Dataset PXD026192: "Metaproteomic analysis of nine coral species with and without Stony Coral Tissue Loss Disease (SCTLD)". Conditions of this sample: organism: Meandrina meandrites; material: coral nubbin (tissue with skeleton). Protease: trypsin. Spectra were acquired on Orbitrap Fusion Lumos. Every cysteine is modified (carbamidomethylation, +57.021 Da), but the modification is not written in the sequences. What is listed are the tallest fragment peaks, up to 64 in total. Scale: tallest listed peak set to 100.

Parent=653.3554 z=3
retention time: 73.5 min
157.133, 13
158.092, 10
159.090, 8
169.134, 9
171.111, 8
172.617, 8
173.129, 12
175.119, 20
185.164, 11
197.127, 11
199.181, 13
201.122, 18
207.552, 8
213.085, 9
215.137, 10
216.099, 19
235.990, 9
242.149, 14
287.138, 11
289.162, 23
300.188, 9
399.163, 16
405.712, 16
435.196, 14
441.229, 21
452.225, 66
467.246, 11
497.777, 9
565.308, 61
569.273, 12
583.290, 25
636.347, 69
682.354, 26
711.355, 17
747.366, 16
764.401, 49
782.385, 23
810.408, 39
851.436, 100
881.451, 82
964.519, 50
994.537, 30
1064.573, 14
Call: VPWDALQALLSQAIYGGR, 0.98
Mods: none
Precursor mass error: +1.1 ppm
Bonds covered: 13 of 17
Order taken from the database: V1-P2, W3-A5
Peak labels:
m/z 175.119: y1
m/z 289.162: y3
m/z 452.225: y4
m/z 565.308: y5
m/z 636.347: y6
m/z 764.401: y7
m/z 851.436: y8
m/z 964.519: y9
m/z 197.127: b2
m/z 569.273: b5
m/z 682.354: b6
m/z 810.408: b7
m/z 881.451: b8
m/z 994.537: b9
m/z 158.092: y1-NH3
m/z 435.196: y4-NH3
m/z 169.134: a2
m/z 173.129: internal-LS-CO
m/z 201.122: internal-LS
m/z 216.099: internal-SQ
m/z 242.149: internal-LQ
m/z 399.163: internal-PWD
m/z 583.290: internal-PWDAL
m/z 159.090: imm(W)